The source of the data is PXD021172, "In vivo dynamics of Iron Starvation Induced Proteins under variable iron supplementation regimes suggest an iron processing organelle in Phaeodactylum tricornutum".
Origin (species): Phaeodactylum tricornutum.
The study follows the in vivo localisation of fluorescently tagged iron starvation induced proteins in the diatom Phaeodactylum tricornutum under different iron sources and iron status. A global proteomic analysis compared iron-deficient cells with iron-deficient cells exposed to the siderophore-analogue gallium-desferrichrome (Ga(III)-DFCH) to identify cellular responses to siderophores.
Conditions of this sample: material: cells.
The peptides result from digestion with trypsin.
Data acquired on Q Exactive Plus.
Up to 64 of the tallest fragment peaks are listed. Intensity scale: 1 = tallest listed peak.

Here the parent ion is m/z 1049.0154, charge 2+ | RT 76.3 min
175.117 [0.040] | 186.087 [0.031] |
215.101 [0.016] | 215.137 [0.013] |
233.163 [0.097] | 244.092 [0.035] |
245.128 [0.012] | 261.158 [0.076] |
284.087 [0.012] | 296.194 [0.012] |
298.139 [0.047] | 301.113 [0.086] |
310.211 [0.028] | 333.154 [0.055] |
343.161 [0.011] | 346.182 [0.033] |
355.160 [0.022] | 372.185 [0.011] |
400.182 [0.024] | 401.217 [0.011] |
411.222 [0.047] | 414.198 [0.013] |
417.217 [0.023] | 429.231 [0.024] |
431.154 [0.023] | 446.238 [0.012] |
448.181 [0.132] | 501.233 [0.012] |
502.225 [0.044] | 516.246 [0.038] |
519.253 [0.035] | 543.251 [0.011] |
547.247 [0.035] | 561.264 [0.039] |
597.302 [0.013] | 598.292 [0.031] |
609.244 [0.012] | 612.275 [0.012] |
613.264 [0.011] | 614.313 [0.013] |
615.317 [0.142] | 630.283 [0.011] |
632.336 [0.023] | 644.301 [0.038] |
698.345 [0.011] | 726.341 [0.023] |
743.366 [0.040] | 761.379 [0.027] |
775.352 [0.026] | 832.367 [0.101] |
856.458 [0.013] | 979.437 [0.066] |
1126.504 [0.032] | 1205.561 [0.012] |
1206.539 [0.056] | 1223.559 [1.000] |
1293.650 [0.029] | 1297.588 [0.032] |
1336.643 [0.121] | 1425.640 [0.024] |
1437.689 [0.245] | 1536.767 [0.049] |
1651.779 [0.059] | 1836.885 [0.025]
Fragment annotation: y1 175.117; y3 346.182; y4 417.217; y6 615.317; y7 775.352; y8 832.367; y9 979.437; y10 1126.504; y11 1223.559; y12 1336.643; y13 1437.689; y14 1536.767; y15 1651.779; b2 261.158; b4 446.238; b5 561.264; b7 761.379; y5-NH3 501.233; y6-H2O 597.302; y6-NH3 598.292; y11-NH3 1206.539; b5-H2O 543.251; b7-H2O 743.366; b8-H2O 856.458; a2 233.163; int GQ 186.087; int DV 215.101; int TL 215.137; int QD 244.092; int PF 245.128; int GQD 301.113; int FGQ 333.154; int QDV 343.161; int GQDV 400.182; int DVTL 429.231; int FGQD 448.181; int PFFGC[Carbamidomethyl] 609.244
First choice: IFGQDVTLPFFGC[Carbamidomethyl]PTAGNR
Estimated confidence: 99%
Other contenders: none
Modified residues: carbamidomethylation on C13
Molecular formula: C95H141N25O27S
Calculated mass: 2096.0149 Da
Precursor mass error: +0.6 ppm
Explained intensity: 81%
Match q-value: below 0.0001
Source protein: FMN hydroxy acid dehydrogenase domain-containing protein (PTTT1_LOCUS47036, A0A8J9SF58)
Stretches of unproven order: I1-F2, G3-Q4, P14-T15, G17-N18